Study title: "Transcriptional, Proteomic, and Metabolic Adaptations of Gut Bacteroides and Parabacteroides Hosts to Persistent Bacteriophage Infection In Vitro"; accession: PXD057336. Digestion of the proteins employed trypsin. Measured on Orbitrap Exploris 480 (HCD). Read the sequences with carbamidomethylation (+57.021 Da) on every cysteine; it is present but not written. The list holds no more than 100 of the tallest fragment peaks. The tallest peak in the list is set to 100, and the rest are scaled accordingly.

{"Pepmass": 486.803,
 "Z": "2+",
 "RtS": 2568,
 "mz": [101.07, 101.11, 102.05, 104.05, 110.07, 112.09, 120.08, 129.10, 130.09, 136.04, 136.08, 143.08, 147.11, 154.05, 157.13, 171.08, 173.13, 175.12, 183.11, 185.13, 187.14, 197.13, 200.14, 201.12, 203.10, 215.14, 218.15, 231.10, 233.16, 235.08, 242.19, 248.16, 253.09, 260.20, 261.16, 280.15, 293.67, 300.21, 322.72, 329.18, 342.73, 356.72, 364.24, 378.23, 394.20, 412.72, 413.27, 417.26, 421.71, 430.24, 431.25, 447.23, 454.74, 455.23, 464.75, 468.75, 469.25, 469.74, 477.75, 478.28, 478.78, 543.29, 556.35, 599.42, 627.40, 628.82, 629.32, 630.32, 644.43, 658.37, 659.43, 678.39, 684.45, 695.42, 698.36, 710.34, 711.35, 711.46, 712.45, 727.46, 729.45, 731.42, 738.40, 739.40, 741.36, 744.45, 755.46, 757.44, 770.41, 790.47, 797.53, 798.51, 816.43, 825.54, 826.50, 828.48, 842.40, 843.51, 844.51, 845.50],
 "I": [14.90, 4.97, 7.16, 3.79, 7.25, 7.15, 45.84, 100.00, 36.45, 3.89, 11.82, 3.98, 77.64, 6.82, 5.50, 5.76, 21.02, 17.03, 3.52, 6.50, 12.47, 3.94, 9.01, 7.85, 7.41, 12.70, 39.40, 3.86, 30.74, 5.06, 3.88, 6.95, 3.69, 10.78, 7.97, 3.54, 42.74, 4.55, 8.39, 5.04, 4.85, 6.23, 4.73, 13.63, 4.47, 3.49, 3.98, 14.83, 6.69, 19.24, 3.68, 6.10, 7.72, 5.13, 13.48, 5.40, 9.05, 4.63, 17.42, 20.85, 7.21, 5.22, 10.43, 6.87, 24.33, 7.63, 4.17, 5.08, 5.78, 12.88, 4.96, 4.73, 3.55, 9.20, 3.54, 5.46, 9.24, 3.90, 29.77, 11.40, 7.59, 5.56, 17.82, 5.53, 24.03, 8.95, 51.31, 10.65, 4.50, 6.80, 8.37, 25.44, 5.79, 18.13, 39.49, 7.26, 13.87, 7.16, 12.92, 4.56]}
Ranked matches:
  FIRPLQAK | almost certain, 99%
Molecular formula: C46H77N13O10; Theoretical neutral mass: 971.5916 Da; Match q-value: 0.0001; Order taken from the database: P4-L5
Fragment assignments:
147.11: y1
218.15: y2
556.35: y5
712.45: y6
356.72: y6(2+)
825.54: y7
261.16: b2
417.26: b3
627.40: b5
755.46: b6
378.23: b6(2+)
826.50: b7
129.10: y1-H2O
130.09: y1-NH3
200.14: y2-H2O
201.12: y2-NH3
329.18: y3-NH3
695.42: y6-NH3
233.16: a2
727.46: a6
101.07: Q immonium
101.11: K immonium
112.09: R-NH3 immonium
120.08: F immonium